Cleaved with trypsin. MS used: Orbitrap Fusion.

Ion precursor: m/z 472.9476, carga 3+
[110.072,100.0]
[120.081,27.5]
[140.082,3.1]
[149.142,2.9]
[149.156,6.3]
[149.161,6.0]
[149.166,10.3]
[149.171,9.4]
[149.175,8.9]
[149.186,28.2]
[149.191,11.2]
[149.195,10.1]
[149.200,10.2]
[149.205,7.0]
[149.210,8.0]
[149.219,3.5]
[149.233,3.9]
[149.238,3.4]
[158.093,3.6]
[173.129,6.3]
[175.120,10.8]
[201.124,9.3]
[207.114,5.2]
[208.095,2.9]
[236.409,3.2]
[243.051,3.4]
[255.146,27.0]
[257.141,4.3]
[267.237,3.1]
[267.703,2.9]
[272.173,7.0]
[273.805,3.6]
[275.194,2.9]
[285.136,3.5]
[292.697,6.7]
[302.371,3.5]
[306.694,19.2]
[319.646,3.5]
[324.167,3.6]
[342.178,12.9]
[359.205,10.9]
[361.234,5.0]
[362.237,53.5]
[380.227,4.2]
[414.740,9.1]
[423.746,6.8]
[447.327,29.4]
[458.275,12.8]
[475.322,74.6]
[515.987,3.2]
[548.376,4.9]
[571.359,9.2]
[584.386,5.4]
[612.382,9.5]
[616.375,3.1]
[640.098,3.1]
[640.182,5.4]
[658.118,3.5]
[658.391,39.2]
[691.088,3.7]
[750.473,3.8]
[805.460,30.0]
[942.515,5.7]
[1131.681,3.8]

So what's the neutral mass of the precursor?
Take the m/z, subtract 1.00728, multiply what remains by 3, and you get 1415.821 Da.

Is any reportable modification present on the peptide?
Yes. The peptide carries the following: a TMTpro tag on the N-terminus.

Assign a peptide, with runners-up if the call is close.
(tmtpro)-GIHFSIVSPR
Confidence: firm

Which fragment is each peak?
110.07 (immonium H) | 120.08 (immonium F) | 158.09 (y1-NH3) | 173.13 (internal-SI-CO) | 175.12 (y1) | 201.12 (internal-SI) | 255.15 (y2-NH3) | 257.14 (internal-HF-CO) | 272.17 (y2) | 285.14 (internal-HF) | 306.69 (b3++) | 342.18 (y3-NH3) | 359.21 (y3) | 362.24 (b1) | 380.23 (b4++) | 414.74 (b5-H2O++) | 423.75 (b5++) | 447.33 (a2) | 458.28 (y4) | 475.32 (b2) | 571.36 (y5) | 584.39 (a3) | 612.38 (b3) | 658.39 (y6) | 805.46 (y7) | 942.52 (y8)

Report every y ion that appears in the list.
y1, y2, y3, y4, y5, y6, y7 and y8.

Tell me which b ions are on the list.
b1, b2, b3, b4 and b5.

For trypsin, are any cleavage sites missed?
No missed cleavages.